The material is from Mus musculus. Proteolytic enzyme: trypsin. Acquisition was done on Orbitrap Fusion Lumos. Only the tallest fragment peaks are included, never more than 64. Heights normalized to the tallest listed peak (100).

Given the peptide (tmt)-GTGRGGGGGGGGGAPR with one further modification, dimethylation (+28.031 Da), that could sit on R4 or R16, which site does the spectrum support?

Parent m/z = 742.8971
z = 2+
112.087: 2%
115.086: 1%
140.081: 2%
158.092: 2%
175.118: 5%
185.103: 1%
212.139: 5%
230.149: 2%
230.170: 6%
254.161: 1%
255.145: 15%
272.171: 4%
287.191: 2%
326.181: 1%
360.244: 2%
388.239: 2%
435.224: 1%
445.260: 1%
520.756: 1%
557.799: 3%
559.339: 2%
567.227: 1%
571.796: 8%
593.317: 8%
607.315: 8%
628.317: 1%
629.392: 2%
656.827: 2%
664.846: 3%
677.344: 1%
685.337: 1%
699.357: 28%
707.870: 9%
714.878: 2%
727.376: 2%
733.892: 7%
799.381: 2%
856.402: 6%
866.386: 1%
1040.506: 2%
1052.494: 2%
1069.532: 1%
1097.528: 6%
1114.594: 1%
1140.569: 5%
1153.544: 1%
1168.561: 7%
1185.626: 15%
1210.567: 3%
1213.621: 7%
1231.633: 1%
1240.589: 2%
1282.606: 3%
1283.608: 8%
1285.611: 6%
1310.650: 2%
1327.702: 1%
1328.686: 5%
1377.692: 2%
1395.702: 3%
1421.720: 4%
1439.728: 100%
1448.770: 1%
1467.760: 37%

There is a fit between b13^2 at 571.796, b14^2 at 607.315 and b14 at 1213.621 and R4, and none between b13^2 at 571.796, b14^2 at 607.315 and b14 at 1213.621 and R16. The modification is located at R4, i.e. (tmt)-GTGR(me2)GGGGGGGGGAPR.

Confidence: very likely
Peak labels: y1 = 175.12, y2 = 272.17, y8 = 628.32, y9 = 685.34, y11 = 799.38, y12 = 856.40, b1 = 287.19, b2 = 388.24, b3 = 445.26, b4 = 629.39, b13^2 = 571.80, b14 = 1213.62, b14^2 = 607.32, y1-17 = 158.09, y2-18 = 254.16, y2-17 = 255.15, y3-17 = 326.18, a2 = 360.24, a14 = 1185.63, precursor-18^2 = 733.89, imm R-17 = 112.09, whole tag = 230.17